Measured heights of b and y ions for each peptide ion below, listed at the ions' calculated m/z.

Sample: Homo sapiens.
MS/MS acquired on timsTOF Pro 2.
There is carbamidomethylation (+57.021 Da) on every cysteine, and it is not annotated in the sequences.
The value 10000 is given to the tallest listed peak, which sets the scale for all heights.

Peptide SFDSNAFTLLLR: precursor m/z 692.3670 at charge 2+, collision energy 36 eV
235.108	4141 (b2)
288.203	5415 (y2)
350.135	2866 (b3)
401.287	3884 (y3)
437.167	4841 (b4)
514.371	2549 (y4)
551.210	3057 (b5)
615.419	10000 (y5)
622.247	3120 (b6)
762.487	9043 (y6)
833.524	4458 (y7)
870.363	573 (b8)
947.567	4841 (y8)
1034.599	3821 (y9)
1149.626	4841 (y10)

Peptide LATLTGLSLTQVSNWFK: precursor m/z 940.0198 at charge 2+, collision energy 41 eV
286.176	10000 (b3)
480.261	9531 (y3)
500.308	8281 (b5)
670.413	5469 (b7)
780.404	4219 (y6)
908.462	3750 (y7)
971.577	3125 (b10)
1009.510	8438 (y8)
1209.626	6875 (y10)
1285.736	1562 (b13)

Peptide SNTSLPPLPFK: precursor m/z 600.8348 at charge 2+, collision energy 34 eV
303.130	3306 (b3)
391.234	4546 (y3)
504.318	6113 (y4)
600.299	10000 (b6)
601.371	8428 (y5)
698.424	4463 (y6)
810.436	4463 (b8)
811.508	4546 (y7)
898.540	3884 (y8)
999.587	5288 (y9)

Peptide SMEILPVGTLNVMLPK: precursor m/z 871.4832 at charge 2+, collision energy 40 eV
219.080	4092 (b2)
348.122	10000 (b3)
357.250	5908 (y3)
461.206	9219 (b4)
488.290	3572 (y4)
574.291	3506 (b5)
587.359	1234 (y5)
671.343	3506 (b6)
770.412	1428 (b7)
814.486	2467 (y7)
827.433	3767 (b8)
915.533	4155 (y8)
972.555	2402 (y9)
1041.565	2793 (b10)
1071.623	2922 (y10)
1168.676	7207 (y11)

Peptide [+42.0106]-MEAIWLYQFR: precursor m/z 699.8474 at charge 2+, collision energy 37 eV
303.101	10000 (b2)
322.187	2693 (y2)
374.138	6826 (b3)
450.246	2500 (y3)
487.222	865 (b4)
613.309	2693 (y4)
673.301	3845 (b5)
726.393	2404 (y5)
786.385	6729 (b6)
912.473	8940 (y6)
1025.557	865 (y7)
1096.594	2886 (y8)

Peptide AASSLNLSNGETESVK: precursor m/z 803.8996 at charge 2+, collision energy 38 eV
430.230	5000 (b5)
544.273	10000 (b6)
563.304	6509 (y5)
657.357	3301 (b7)
749.368	6226 (y7)
863.411	4812 (y8)
915.453	2075 (b10)
950.443	9434 (y9)
1063.527	3867 (y10)
1145.543	4622 (b12)
1177.570	6226 (y11)
1290.654	3020 (y12)

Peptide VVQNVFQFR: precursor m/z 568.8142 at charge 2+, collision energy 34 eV
322.187	2281 (y2)
441.246	2281 (b4)
450.246	532 (y3)
597.314	10000 (y4)
687.382	1293 (b6)
696.383	3689 (y5)
810.426	3535 (y6)
938.484	3232 (y7)
1037.553	418 (y8)

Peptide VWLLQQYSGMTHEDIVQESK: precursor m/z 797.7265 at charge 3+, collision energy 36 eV
286.155	6162 (b2)
363.187	5347 (y3)
399.239	1047 (b3)
491.246	9067 (y4)
590.314	1163 (y5)
593.291	7559 (y10^2)
640.382	7207 (b5)
687.322	9067 (y12^2)
703.398	6279 (y6)
730.838	8140 (y13^2)
768.440	5581 (b6)
812.370	5581 (y14^2)
818.425	8486 (y7)
876.399	9067 (y15^2)
940.428	2325 (y16^2)
947.468	7095 (y8)
996.970	8374 (y17^2)
1018.536	1047 (b8)
1053.512	10000 (y18^2)
1084.527	5347 (y9)
1146.552	6514 (y19^2)

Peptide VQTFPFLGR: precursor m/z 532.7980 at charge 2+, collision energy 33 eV
228.134	1642 (b2)
232.140	1387 (y2)
329.182	1788 (b3)
345.224	1678 (y3)
476.250	2590 (b4)
492.293	1970 (y4)
573.303	1825 (b5)
589.346	10000 (y5)
736.414	4670 (y6)
837.462	4890 (y7)
965.520	2993 (y8)

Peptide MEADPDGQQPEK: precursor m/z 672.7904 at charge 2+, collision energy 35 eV
261.090	8208 (b2)
332.127	3274 (b3)
373.208	2600 (y3)
447.154	1121 (b4)
501.267	2600 (y4)
544.207	3364 (b5)
629.325	2288 (y5)
659.234	1525 (b6)
686.347	2915 (y6)
801.374	2063 (y7)
844.314	3542 (b8)
898.427	10000 (y8)
972.373	1793 (b9)
1013.453	1838 (y9)
1084.491	986 (y10)
1213.533	2332 (y11)

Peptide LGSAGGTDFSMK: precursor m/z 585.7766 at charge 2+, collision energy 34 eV
258.145	6343 (b3)
365.185	6343 (y3)
443.225	6099 (b6)
512.254	8779 (y4)
627.281	9146 (y5)
728.328	1219 (y6)
785.350	7559 (y7)
842.371	6465 (y8)
913.408	9878 (y9)
1000.440	7319 (y10)
1057.462	10000 (y11)

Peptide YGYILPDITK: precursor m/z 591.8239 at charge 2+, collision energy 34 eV
361.245	5425 (y3)
384.155	4341 (b3)
476.271	4031 (y4)
573.324	10000 (y5)
610.324	4961 (b5)
686.408	7676 (y6)
799.492	6899 (y7)
1019.577	4497 (y9)